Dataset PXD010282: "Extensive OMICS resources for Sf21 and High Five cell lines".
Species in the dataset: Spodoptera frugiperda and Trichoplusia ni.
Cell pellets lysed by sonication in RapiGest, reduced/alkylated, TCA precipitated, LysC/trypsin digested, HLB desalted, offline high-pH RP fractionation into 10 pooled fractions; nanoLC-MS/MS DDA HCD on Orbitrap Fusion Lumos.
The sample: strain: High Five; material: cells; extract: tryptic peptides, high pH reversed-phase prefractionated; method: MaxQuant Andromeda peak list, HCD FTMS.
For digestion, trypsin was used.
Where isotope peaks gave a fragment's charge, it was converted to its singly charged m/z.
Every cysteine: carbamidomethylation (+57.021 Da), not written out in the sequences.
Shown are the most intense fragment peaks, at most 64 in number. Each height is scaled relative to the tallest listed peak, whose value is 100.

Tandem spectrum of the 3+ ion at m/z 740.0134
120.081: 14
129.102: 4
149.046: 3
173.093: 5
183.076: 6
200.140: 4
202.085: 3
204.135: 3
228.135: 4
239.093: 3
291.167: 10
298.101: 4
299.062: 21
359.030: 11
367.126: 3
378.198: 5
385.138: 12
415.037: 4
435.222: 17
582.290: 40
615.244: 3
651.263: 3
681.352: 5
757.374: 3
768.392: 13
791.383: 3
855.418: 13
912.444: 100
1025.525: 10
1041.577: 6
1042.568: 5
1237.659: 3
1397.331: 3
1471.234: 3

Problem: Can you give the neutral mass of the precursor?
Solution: With 1.00728 as the proton mass, (m/z − 1.00728) × 3 = 2217.018 Da.

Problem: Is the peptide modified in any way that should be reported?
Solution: No, nothing to report.

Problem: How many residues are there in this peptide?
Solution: 22 residues.

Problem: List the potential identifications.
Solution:
#1 EADSFTSNLNNLGSSVFGSSGK (confidence 99%)

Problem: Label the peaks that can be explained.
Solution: 204.135 is y2; 291.167 is y3; 378.198 is y4; 435.222 is y5; 582.290 is y6; 681.352 is y7; 768.392 is y8; 855.418 is y9; 912.444 is y10; 1025.525 is y11; 651.263 is b6; 129.102 is y1-H2O; 183.076 is b2-H2O; 298.101 is b3-H2O; 385.138 is b4-H2O; 173.093 is a2; 200.140 is int NL-CO; 228.135 is int NL; 120.081 is imm(F)

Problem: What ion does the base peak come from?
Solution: m/z: 912.444 | Ion: y10 | Description: the last 10 residues (GSSVFGSSGK), charge 1+